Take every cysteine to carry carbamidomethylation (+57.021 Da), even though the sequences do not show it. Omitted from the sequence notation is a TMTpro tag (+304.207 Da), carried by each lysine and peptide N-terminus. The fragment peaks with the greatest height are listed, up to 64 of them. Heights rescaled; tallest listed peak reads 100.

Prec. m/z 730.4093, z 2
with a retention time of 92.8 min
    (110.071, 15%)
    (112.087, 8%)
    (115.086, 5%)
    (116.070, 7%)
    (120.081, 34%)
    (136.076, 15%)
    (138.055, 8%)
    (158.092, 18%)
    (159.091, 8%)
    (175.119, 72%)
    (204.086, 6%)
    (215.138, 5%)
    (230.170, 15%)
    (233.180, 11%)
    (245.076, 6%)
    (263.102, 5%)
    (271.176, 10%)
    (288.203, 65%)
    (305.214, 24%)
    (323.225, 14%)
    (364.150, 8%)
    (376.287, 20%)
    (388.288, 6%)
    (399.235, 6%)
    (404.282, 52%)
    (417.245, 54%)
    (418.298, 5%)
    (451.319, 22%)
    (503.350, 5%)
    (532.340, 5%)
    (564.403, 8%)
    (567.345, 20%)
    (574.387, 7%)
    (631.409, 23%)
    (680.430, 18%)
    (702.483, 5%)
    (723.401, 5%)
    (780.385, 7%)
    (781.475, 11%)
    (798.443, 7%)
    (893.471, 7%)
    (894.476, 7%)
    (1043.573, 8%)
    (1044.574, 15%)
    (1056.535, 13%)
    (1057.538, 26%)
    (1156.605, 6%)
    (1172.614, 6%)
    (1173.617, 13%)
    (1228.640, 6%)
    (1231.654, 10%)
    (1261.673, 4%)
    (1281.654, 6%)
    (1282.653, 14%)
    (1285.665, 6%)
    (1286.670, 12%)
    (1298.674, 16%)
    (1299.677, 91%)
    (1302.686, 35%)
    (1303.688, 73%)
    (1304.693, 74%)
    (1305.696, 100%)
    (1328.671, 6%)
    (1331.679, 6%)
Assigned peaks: [(175.119, "y1"), (288.203, "y2"), (417.245, "y3"), (780.385, "y6"), (893.471, "y7"), (1056.535, "y8"), (404.282, "b1"), (567.345, "b2"), (680.430, "b3"), (781.475, "b4"), (1043.573, "b6"), (1172.614, "b7"), (158.092, "y1-NH3"), (271.176, "y2-NH3"), (399.235, "y3-H2O"), (376.287, "a1"), (364.150, "TFD internal"), (112.087, "immonium R-NH3"), (120.081, "immonium F"), (136.076, "immonium Y"), (305.214, "intact tag"), (894.476, "y7 13C")]
Assignment: VYLTFDELR
Estimated confidence: confident
Elemental formula: C62[13C]7H107N13[15N]2O19
Calculated mass: 1458.8043 Da
Mass error: -0.2 ppm
Share of listed intensity explained: 40%
Cleavages seen: 7 of 8
Stretches of unproven order: F5-D6

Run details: Sample organism: Homo sapiens. The digestion used trypsin. Which instrument and fragmentation? Orbitrap Exploris 480 and HCD.